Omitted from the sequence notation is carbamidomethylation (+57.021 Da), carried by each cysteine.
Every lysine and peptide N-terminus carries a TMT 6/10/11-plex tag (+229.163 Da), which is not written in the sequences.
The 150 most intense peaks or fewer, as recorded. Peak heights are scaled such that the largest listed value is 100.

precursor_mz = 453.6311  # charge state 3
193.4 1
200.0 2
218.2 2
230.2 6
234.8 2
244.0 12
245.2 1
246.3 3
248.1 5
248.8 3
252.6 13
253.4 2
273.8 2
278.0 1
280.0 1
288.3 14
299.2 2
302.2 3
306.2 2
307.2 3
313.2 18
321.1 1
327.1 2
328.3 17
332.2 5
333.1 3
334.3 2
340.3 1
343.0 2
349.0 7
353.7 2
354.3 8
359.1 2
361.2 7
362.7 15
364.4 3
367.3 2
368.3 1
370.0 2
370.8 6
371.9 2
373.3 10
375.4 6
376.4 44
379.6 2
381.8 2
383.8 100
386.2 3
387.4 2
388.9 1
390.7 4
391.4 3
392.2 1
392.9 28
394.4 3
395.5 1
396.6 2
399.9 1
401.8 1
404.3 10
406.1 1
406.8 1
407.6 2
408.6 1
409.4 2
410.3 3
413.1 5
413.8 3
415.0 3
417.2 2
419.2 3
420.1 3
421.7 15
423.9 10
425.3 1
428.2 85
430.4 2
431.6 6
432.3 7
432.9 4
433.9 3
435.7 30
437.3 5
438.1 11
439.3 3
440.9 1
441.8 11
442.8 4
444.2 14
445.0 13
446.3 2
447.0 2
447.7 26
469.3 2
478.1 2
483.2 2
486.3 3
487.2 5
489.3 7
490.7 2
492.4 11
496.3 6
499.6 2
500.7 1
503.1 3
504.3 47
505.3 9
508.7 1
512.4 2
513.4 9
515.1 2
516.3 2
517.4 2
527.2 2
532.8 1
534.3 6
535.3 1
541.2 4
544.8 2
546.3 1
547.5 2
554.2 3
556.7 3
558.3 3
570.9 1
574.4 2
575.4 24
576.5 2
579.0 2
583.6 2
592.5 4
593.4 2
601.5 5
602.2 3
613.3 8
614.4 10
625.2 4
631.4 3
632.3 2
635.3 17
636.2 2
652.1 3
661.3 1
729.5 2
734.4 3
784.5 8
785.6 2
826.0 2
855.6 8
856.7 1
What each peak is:
376.4	y1+ +K
504.3	y2+ +Q
252.6	y2++
575.4	y3+ +A
288.3	y3++
444.2	b2+ +LT
784.5	b5+ +VLQ
392.9	b5++
855.6	b6+ +A
428.2	b6++
492.4	b7++ +Q
383.8	b5-H2O++
447.7	precursor-H2O+++
505.3	y2+ M+1
576.5	y3+ M+1
785.6	b5+ M+1
856.7	b6+ M+1
Candidate peptides:
#1 LTVLQAQK, 0.90
Modifications: only the fixed ones; Error: +1.2 ppm; Cleavages seen: 4 of 7; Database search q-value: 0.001; From protein: Centrosomal protein of 89 kDa (CEP89, Q96ST8); Position in protein: 542-549; Organism: Homo sapiens; Measured neutral mass: 1357.871 Da; Order not fixed by the main ion series: L1-T2, V3-Q5

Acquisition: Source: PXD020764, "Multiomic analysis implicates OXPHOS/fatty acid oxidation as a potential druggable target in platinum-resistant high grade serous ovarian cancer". The sample was sourced from Homo sapiens. Sample details: material: cells; health: high grade serous ovarian cancer; extract: acetyl-lysine peptide enrichment (acetylome); multiplexed conditions: cell line pairs (platinum-sensitive and resistant), carboplatin 8 h, 24 h or vehicle, plus bridge channel. The protease here was trypsin. MS/MS on Orbitrap Fusion, fragmentation by CID. Fragment tolerance: 0.5 m/z.